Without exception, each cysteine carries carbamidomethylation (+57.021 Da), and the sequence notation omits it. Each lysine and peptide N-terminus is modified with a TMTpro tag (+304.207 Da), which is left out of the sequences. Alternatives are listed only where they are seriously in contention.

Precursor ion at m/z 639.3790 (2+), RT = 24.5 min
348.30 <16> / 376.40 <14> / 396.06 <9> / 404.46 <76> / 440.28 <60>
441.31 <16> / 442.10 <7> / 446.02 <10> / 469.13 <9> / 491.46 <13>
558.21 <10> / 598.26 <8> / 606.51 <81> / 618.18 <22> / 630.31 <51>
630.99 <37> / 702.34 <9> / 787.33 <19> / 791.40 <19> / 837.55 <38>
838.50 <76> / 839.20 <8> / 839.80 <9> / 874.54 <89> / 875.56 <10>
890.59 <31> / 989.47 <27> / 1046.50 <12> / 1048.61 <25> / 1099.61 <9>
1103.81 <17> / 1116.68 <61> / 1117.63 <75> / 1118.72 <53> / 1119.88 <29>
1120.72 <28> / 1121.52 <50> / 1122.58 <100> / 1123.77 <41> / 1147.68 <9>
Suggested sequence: VSAGTAVVNR [99%]
Formula: C48[13C]7H97N15[15N]2O17
Calculated monoisotopic mass: 1276.7424 Da
Precursor mass error: +0.8 ppm
Matched intensity: 30%
Protein: Proteasome subunit beta type-9 (Psmb9, P28076)
Residues: 40-49
Protein's organism: Mus musculus
Stretches of unproven order: A3-T5
Annotation:
376.40  a1+
404.46  b1+
491.46  b2+
558.21  y5+
630.31  p-H2O++
702.34  b5-H2O+
787.33  y8+
791.40  b6+
874.54  y9+
875.56  y9+ 13C
890.59  b7+
989.47  b8+
1103.81  b9+

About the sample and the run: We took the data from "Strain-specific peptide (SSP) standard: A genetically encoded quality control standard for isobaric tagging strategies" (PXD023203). The biological source of the sample is Mus musculus. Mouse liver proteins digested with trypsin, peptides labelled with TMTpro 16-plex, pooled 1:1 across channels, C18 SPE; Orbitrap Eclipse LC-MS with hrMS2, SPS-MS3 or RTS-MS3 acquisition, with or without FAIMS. Protease for the digest: trypsin. These are CID spectra acquired on Orbitrap Eclipse. Fragments were measured at unit resolution, so match them within 0.5 m/z.